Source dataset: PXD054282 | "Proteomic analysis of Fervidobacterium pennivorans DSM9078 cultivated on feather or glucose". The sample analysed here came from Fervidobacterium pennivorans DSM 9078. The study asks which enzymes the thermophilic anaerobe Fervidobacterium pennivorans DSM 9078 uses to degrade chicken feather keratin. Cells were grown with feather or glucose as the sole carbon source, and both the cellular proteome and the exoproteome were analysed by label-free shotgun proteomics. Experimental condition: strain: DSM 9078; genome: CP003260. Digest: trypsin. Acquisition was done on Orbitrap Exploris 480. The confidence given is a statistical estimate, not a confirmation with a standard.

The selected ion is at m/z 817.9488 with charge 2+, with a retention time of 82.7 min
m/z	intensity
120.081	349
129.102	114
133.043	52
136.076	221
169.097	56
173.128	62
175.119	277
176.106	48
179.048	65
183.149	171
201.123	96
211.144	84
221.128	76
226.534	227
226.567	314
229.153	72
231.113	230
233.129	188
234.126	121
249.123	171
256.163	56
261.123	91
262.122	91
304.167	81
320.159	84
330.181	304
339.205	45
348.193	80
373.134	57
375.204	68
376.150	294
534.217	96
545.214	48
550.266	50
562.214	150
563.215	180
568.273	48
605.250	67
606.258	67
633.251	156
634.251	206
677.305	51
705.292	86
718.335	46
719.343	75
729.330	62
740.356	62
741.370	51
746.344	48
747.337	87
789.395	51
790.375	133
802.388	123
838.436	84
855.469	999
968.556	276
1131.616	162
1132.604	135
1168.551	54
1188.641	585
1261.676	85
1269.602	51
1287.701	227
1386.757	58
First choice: FTVVGYIPNGALVER
ID confidence: 99%
Competing matches: none
Mods: none
Elemental formula: C76H119N19O21
Share of listed intensity explained: 53%
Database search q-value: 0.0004
Explained peaks:
120.081	349	imm(F)
129.102	114	n/a
133.043	52	n/a
136.076	221	imm(Y)
169.097	56	n/a
173.128	62	int TV-CO
175.119	277	y1
176.106	48	n/a
179.048	65	n/a
183.149	171	int IP-CO
201.123	96	int TV
211.144	84	int IP
221.128	76	a2
226.534	227	n/a
226.567	314	n/a
229.153	72	n/a
231.113	230	b2-H2O
233.129	188	n/a
234.126	121	n/a
249.123	171	b2
256.163	56	int VVG
261.123	91	n/a
262.122	91	n/a
304.167	81	y2
320.159	84	int VGY
330.181	304	b3-H2O
339.205	45	n/a
348.193	80	b3
373.134	57	n/a
375.204	68	n/a
376.150	294	n/a
534.217	96	n/a
545.214	48	n/a
550.266	50	n/a
562.214	150	n/a
563.215	180	n/a
568.273	48	n/a
605.250	67	n/a
606.258	67	n/a
633.251	156	n/a
634.251	206	n/a
677.305	51	n/a
705.292	86	n/a
718.335	46	n/a
719.343	75	n/a
729.330	62	n/a
740.356	62	n/a
741.370	51	n/a
746.344	48	n/a
747.337	87	n/a
789.395	51	n/a
790.375	133	n/a
802.388	123	n/a
838.436	84	y8-NH3
855.469	999	y8
968.556	276	y9
1131.616	162	y10
1132.604	135	n/a
1168.551	54	n/a
1188.641	585	y11
1261.676	85	n/a
1269.602	51	n/a
1287.701	227	y12
1386.757	58	y13